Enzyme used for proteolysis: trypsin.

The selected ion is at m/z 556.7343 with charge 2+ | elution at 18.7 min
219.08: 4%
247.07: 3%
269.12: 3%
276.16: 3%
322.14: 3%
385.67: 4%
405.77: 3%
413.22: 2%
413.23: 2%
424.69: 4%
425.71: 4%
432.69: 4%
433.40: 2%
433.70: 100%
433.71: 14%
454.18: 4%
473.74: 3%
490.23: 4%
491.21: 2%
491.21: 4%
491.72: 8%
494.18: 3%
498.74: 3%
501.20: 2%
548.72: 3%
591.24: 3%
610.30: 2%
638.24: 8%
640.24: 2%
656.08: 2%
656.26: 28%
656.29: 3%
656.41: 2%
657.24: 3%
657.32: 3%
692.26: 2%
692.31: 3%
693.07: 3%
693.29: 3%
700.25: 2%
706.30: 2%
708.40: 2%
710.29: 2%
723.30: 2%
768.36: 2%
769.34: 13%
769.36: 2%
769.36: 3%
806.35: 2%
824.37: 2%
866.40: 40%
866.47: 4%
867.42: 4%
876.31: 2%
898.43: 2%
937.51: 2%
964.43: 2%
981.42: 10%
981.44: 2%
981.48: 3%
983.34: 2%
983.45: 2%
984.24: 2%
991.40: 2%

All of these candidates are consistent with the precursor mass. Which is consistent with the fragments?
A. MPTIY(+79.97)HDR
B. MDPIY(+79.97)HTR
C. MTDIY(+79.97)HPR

Candidate B: MDPIY(+79.97)HTR.

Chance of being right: 99%
What each peak is: 433.70 -> y6(2+), 866.40 -> y6, 656.26 -> y4, 769.34 -> y5, 981.42 -> y7, 638.24 -> y4-H2O, 491.21 -> y7(2+), 424.69 -> y6-H2O(2+), 219.08 -> a2, 276.16 -> y2, 494.18 -> IY(+79.97)H internal, 247.07 -> b2, 413.22 -> y3, 700.25 -> b5